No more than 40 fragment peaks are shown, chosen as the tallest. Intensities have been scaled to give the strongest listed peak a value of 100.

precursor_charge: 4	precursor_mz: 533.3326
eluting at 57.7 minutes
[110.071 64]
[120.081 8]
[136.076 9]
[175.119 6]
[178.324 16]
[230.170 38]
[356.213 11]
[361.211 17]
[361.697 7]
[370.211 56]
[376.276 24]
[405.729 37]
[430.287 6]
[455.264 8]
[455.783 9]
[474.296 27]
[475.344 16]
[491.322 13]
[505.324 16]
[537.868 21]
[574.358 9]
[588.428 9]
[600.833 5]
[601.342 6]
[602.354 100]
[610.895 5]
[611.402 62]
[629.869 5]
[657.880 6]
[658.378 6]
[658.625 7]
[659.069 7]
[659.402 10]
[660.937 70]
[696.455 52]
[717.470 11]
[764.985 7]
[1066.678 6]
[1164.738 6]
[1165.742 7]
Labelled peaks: 602.354 b3; 660.937 y7++; 110.071 imm H; 611.402 y6++; 370.211 b4++; 696.455 y8++; 230.170 whole tag; 405.729 b5++; 474.296 b2; 376.276 y1; 537.868 y5++; 361.211 b1; 475.344 y2; 717.470 y4; 588.428 y3; 574.358 a3; 120.081 imm F; 455.264 b6++; 764.985 y9++; 361.697 b4-NH3++
Best match: [+229.1629]-MIQHAVFK[+229.1629]ELVK[+229.1629], probability 0.99
Modifications: a TMT 6/10/11-plex tag on the N-terminus, a TMT 6/10/11-plex tag on K8 and a TMT 6/10/11-plex tag on K12
Bond coverage: 11 of 11
Taxon: Homo sapiens

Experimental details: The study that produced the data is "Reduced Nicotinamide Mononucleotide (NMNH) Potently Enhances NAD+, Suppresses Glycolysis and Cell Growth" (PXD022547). Source species: Homo sapiens. Recorded for this sample: material: cultured cells. Cleavage enzyme: trypsin. How were the spectra acquired? On Orbitrap Fusion Lumos, using HCD.